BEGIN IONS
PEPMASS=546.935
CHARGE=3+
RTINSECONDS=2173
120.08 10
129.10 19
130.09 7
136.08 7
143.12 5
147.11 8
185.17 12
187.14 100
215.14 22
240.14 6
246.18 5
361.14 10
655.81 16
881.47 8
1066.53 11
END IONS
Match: TINPM(ox)GGFAHYGMVK (moderate, 80%); or TINPMGGFAHYGM(ox)VK (very low, 5%)
The fragments leave the site open.
Source protein: Large ribosomal subunit protein uL3 (rpl3, P34113)
Observed mass: 1637.783 Da
Identified fragments under the best match:
| m/z | ion |
|---|---|
| 147.11 | y1 |
| 246.18 | y2 |
| 1066.53 | y10 |
| 655.81 | y12++ |
| 215.14 | b2 |
| 129.10 | y1-H2O |
| 130.09 | y1-NH3 |
| 187.14 | a2 |
| 120.08 | imm. F |
| 136.08 | imm. Y |

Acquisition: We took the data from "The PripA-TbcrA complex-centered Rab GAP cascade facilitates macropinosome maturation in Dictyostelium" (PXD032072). The biological material was derived from Dictyostelium discoideum. The proteins underwent trypsin digestion. The spectra come from Q Exactive, and fragmentation was by HCD.